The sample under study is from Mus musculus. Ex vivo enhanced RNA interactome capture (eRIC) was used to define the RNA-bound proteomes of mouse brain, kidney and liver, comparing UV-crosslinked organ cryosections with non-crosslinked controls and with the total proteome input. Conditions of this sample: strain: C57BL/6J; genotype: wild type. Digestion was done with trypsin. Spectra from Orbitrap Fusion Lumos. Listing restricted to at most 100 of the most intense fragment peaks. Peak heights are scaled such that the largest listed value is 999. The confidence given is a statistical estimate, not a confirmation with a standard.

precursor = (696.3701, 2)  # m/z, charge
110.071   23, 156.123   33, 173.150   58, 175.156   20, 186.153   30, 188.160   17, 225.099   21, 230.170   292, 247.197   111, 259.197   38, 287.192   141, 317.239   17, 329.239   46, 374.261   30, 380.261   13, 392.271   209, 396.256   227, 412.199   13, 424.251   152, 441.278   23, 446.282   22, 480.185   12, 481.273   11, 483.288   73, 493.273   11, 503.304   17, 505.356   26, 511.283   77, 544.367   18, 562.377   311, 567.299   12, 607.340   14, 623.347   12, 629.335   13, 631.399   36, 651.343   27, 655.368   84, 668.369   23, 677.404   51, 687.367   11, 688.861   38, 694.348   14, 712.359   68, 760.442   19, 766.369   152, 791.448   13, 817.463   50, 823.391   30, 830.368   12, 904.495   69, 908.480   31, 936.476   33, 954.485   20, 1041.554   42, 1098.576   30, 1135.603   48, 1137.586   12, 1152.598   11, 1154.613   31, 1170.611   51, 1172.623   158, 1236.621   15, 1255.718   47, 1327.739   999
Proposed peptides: no confident match
Measured neutral mass: 1390.726 Da